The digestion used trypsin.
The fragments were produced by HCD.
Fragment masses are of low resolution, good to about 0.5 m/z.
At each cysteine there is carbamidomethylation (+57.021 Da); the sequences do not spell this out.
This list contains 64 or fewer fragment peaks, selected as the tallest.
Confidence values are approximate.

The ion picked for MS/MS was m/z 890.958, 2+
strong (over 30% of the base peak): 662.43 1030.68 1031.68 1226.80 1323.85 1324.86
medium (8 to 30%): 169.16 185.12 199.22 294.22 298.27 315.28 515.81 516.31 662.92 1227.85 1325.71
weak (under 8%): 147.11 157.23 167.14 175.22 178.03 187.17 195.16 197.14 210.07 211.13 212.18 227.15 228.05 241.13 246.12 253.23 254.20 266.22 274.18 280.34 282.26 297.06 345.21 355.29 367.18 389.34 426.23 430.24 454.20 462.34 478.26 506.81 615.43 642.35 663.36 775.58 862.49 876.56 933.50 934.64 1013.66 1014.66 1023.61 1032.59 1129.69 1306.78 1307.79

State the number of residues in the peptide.
16 residues.

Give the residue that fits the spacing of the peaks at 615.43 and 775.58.
gap=160.15; residue=cysteine (C) with carbamidomethylation; residue mass=160.03

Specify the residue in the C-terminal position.
Arginine, symbol R.

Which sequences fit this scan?
LALCPPVPASCPELTR [almost certain]

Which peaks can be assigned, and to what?
ion	m/z
y1	175.22
y3	389.34
y5	615.43
y6	775.58
y7	862.49
y8	933.50
y9	1030.68
y9^2+	515.81
y10	1129.69
y11	1226.80
y12	1323.85
y12^2+	662.43
b2	185.12
b3	298.27
y9-NH3	1013.66
y12-NH3	1306.78
b2-H2O	167.14
b3-H2O	280.34
a4	430.24
y9-NH3 isotope	1014.66
y9 isotope	1031.68
y11 isotope	1227.85
y12-NH3 isotope	1307.79
y12 isotope	1324.86